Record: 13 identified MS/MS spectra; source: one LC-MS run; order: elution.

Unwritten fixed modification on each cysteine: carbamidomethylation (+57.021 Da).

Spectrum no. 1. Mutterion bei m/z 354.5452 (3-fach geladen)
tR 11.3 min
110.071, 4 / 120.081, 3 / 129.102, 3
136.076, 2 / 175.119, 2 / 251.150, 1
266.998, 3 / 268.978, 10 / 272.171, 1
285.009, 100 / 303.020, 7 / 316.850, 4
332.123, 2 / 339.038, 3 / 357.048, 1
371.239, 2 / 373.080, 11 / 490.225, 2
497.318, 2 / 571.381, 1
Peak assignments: y1 +R 175.119, y2 +P 272.171, y4 +PK 497.318, y8^3+ 316.850, b2 +IH 251.150, immonium H 110.071
Candidate peptides: {"IHVSQPKPR": "fairly confident"}
Error: -0.4 ppm | Order not fixed by the main ion series: V3-Q5, P6-K7

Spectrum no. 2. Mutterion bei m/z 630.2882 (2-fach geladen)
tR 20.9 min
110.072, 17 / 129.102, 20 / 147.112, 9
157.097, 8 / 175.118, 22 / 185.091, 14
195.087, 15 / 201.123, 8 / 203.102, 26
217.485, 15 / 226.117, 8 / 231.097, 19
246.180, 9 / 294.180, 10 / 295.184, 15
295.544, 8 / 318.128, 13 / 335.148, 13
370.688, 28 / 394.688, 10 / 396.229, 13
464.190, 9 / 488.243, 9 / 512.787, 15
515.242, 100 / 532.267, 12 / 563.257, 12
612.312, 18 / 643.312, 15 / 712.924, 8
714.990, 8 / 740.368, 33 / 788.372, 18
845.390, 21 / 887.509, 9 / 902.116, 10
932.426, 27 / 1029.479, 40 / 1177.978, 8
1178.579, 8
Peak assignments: y1 +R 175.118, y2 +C 335.148, y3 +E 464.190, y4 +V 563.257, y6 +PQ 788.372, y6^2+ 394.688, y7 +G 845.390, y8 +S 932.426, y9 +P 1029.479, y9^2+ 515.242, b2 +TE 231.097, a2 203.102, int. PS-CO 157.097, int. PS 185.091, int. PQ 226.117
Candidate peptides: {"TEPSGPQVECR": "confident"}
Error: +0.5 ppm | Order not fixed by the main ion series: T1-E2, P6-Q7

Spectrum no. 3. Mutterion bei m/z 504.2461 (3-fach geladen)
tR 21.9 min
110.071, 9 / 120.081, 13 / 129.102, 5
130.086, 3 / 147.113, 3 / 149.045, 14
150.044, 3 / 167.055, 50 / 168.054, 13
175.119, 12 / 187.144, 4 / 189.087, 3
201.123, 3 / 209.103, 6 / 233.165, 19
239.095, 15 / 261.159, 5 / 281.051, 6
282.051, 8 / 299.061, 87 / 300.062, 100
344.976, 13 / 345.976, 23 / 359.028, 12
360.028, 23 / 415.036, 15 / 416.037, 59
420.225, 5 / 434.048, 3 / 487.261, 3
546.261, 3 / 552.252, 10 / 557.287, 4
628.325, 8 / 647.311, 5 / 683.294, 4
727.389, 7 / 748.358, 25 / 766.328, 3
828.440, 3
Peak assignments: y1 +K 147.113, y3 +CL 420.225, y4 +H 557.287, y5 +A 628.325, y6 +V 727.389, y7 +T 828.440, b2 +HA 209.103, b5 +QTN 552.252, b6 +M 683.294, b10^2+ 546.261, y1-H2O 129.102, y1-NH3 130.086, b7-H2O 766.328, immonium H 110.071
Candidate peptides: {"HAQTNMTVAHCLK": "fairly confident"}
Error: -1.0 ppm | Order not fixed by the main ion series: H1-A2, Q3-N5, C11-L12

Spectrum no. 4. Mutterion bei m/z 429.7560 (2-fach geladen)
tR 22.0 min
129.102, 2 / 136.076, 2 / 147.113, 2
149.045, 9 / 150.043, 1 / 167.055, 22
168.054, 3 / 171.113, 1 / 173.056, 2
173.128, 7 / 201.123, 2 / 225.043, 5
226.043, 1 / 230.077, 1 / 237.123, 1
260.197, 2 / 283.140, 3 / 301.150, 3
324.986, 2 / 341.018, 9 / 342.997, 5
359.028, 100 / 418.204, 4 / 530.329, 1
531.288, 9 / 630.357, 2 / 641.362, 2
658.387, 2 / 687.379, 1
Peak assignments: y1 +K 147.113, y6 530.329, y7 +Q 658.387, b2 +TV 201.123, y1-H2O 129.102, y7-NH3 641.362, a2 173.128
Candidate peptides: {"TVQGGLGVK": "fairly confident"}
Error: +0.4 ppm | Order not fixed by the main ion series: T1-V2, G4-V8

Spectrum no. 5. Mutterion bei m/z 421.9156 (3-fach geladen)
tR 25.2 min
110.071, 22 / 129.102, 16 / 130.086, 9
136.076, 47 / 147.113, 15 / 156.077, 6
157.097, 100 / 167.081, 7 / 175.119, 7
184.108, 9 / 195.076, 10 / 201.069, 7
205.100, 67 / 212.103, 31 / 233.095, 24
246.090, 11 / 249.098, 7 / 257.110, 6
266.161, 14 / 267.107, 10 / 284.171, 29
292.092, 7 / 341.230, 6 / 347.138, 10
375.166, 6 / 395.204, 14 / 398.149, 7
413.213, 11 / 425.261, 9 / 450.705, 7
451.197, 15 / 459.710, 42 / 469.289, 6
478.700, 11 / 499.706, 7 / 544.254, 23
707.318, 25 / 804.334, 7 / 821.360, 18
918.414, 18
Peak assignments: y1 +R 175.119, y3 +IH 425.261, b3 +RAI 341.230, b4 +Q 469.289, immonium H 110.071
Candidate peptides: {"RAIQQEIIHR": "fairly confident"}
Error: +3.3 ppm | Order not fixed by the main ion series: R1-I3, Q5-I7, I8-H9
Looks chimeric with: TMNPNYMEHK, charge 3, m/z 422.19; its peaks: y1 147.113, b2 233.095, y2 284.171, b3 347.138, y3 413.213, y4 544.254, y5 707.318, y6 821.360, y7 918.414

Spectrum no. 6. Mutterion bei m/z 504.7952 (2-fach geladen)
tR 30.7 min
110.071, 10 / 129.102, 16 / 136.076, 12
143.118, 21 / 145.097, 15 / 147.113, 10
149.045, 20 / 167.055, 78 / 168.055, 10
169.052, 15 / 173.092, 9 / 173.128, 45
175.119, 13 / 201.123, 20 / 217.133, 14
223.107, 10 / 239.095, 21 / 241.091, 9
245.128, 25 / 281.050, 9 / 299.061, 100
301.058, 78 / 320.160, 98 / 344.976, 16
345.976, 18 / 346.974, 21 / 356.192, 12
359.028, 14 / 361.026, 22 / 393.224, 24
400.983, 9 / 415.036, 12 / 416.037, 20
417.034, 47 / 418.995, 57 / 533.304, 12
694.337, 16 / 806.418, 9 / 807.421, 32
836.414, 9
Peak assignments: y1 +K 147.113, y6^2+ 356.192, y1-H2O 129.102, y7-NH3 807.421, immonium H 110.071
Candidate peptides: {"LALHGQELK": "fairly confident"}
Error: -0.5 ppm | Order not fixed by the main ion series: L1-L3, H4-L8

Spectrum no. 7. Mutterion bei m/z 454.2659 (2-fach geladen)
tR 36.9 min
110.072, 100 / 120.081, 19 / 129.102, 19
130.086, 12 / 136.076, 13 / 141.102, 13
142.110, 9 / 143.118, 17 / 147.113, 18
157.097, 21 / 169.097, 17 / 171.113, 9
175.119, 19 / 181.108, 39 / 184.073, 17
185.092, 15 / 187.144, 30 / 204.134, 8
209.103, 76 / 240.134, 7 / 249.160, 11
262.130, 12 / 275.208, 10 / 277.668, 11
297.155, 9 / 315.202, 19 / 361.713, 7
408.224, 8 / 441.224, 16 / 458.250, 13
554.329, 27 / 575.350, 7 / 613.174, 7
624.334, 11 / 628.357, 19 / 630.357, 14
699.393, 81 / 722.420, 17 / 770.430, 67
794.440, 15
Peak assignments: y1 +K 147.113, y2 +K 275.208, y5 +FSD 624.334, y7 +GL 794.440, b2 +LG 171.113, y1-H2O 129.102, y1-NH3 130.086, a2 143.118, immonium F 120.081
Candidate peptides: {"LGLFSDKK": "fairly confident"}
Error: -0.2 ppm | Order not fixed by the main ion series: F4-D6

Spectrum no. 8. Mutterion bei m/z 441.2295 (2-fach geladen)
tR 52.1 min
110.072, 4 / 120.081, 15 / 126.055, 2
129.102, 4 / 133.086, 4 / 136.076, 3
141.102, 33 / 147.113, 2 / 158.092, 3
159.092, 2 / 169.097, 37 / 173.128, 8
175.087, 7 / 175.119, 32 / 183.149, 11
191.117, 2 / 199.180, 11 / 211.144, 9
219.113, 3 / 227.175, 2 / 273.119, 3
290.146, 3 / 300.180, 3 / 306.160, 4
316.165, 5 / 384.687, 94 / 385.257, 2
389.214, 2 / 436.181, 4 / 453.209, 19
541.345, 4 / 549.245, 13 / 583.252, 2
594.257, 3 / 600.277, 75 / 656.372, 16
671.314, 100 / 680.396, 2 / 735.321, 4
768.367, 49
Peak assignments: y1 +R 175.119, y2 +D 290.146, y3 +Y 453.209, y4 +F 600.277, y5 +A 671.314, y6 +P 768.367, y6^2+ 384.687, b2 +IP 211.144, y1-NH3 158.092, y2-NH3 273.119, y3-NH3 436.181, y4-NH3 583.252, a2 183.149, int. PA-CO 141.102, int. PA 169.097, int. AF-CO 191.117, int. AF 219.113, int. PAF 316.165, int. PAFYD 594.257, immonium F 120.081, immonium Y 136.076
Candidate peptides: {"IPAFYDR": "confident"}
Error: +0.2 ppm | Order not fixed by the main ion series: none

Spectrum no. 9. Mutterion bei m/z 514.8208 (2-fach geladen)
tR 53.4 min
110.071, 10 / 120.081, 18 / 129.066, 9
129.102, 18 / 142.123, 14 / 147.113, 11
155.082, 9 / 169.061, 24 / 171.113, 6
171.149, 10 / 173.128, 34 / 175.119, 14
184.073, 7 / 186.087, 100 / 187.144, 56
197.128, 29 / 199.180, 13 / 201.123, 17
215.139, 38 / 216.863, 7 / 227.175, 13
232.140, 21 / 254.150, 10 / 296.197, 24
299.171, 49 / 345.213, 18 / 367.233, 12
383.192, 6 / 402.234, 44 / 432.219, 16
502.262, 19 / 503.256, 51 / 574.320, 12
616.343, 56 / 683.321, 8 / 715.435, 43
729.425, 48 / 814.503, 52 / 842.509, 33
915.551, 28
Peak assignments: y1 +K 147.113, y3 +PT 345.213, y4 +G 402.234, y7 +VTI 715.435, y8 +V 814.503, y9 +T 915.551, b2 +IT 215.139, y1-H2O 129.102, b2-H2O 197.128, b3-H2O 296.197, a2 187.144
Candidate peptides: {"ITVVTIGPTK": "confident"}
Error: -0.7 ppm | Order not fixed by the main ion series: V4-I6, P8-T9
Looks chimeric with: GQLLLAAEGR, charge 2, m/z 514.30; its peaks: y1 175.119, b2 186.087, y2 232.140, b3 299.171, y4 432.219, y5 503.256, y6 616.343, y7 729.425, y8 842.509

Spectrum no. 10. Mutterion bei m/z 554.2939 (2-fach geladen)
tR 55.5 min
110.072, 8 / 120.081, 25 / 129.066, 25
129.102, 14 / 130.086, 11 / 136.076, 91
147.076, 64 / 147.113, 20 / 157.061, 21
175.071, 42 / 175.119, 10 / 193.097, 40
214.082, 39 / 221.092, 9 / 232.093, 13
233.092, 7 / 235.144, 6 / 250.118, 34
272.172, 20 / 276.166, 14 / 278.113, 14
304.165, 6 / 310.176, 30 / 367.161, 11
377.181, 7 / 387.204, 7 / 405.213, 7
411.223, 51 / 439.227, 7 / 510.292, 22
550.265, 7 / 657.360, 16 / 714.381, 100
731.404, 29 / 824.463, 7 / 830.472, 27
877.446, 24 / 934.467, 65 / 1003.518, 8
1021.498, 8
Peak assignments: y1 +R 175.119, y6 731.404, y7 +V 830.472, b2 +NY 278.113, b3 +V 377.181, y6-NH3 714.381, a2 250.118, immonium Y 136.076
Candidate peptides: {"NYVTQDVLR": "fairly confident"}
Error: +1.1 ppm | Order not fixed by the main ion series: N1-Y2, T4-L8
Looks chimeric with: SSGYGFVTYK, charge 2, m/z 554.77; its peaks: y1 147.113, b2 175.071, b3 232.093, y2 310.176, y3 411.223, y4 510.292, y5 657.360, y7 877.446, y8 934.467, y9 1021.498

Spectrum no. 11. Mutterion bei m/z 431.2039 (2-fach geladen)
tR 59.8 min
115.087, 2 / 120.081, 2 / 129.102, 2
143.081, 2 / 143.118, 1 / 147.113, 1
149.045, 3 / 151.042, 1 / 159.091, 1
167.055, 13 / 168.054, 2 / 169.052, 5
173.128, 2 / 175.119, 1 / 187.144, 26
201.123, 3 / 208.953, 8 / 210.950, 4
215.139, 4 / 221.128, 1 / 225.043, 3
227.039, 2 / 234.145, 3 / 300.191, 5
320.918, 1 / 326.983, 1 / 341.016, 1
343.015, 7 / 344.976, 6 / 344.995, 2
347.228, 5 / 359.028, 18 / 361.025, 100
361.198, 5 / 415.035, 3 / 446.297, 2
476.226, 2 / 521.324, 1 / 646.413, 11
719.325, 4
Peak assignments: y1 +R 175.119, y2 +W 361.198, y3 +D 476.226, y5 +GW 719.325, b2 +AA 143.081, a2 115.087, immonium W 159.091
Candidate peptides: {"AAGWDWR": "fairly confident"}
Error: +0.4 ppm | Order not fixed by the main ion series: G3-W4

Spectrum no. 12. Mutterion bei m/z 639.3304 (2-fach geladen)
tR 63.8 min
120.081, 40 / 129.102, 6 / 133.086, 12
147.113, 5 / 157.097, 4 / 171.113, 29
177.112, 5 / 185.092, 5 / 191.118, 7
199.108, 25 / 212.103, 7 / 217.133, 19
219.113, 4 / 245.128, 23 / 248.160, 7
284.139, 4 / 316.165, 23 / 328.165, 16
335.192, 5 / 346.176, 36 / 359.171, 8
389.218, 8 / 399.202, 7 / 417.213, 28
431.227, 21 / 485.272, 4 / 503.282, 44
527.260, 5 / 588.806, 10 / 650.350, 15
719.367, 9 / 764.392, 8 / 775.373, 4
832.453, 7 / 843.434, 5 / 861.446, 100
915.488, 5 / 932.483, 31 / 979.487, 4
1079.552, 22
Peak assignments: y1 +K 147.113, y2 +T 248.160, y3 +S 335.192, y5 +PA 503.282, y6 +F 650.350, y7 +N 764.392, y8 +P 861.446, y8^2+ 431.227, y9 +A 932.483, y10 +F 1079.552, y11^2+ +P 588.806, b2 +TP 199.108, b3 +F 346.176, b4 +A 417.213, b7 +PNF 775.373, y1-H2O 129.102, y5-H2O 485.272, y8-H2O 843.434, b3-H2O 328.165, b4-H2O 399.202, a2 171.113, a4 389.218, int. FA-CO 191.118, int. PN 212.103, int. PF-CO 217.133, int. FA 219.113, int. PF 245.128, int. PFA 316.165, int. PNF 359.171, int. PFAPN 527.260, immonium F 120.081
Candidate peptides: {"TPFAPNFPASTK": "confident"}
Error: +0.8 ppm | Order not fixed by the main ion series: P8-A9

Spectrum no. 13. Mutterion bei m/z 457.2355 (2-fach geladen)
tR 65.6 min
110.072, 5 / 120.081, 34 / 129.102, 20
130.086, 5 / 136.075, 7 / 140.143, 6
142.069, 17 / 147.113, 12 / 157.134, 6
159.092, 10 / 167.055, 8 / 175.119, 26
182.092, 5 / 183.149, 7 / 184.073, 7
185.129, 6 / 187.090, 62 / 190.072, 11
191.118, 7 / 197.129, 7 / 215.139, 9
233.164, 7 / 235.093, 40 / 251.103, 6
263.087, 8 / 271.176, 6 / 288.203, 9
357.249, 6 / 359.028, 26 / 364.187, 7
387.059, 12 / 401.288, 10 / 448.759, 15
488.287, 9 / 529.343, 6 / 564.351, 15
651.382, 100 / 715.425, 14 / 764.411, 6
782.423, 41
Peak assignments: y1 +R 175.119, y2 +L 288.203, y3 +L 401.288, y4 +Y 564.351, y5 +S 651.382, y6 +M 782.423, b2 +MM 263.087, y2-NH3 271.176, y6-H2O 764.411, a2 235.093, int. SY 251.103, int. SYL 364.187, immonium Y 136.075
Candidate peptides: {"MMSYLLR": "confident"}
Error: +0.3 ppm | Order not fixed by the main ion series: none

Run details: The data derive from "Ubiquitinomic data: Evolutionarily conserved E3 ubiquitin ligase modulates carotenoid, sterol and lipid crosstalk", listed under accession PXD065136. Organism(s): Phaffia rhodozyma. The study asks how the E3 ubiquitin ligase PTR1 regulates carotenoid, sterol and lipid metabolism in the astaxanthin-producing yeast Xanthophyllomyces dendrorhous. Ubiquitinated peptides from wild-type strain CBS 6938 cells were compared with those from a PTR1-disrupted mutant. Proteins were extracted from 12 h cultures in urea buffer, alkylated with iodoacetamide, digested with trypsin and desalted on C18. K-ε-GG peptides were enriched by antibody. Analysis used nanoLC C18 on a Q Exactive HF-X in positive mode, DDA top20 with HCD. The sample: strain: CBS 6938; material: cells; time: 12 h culture; extract: K-ε-GG ubiquitin remnant peptide enrichment. enzyme=trypsin. Instrument: Q Exactive HF-X; fragmentation: HCD.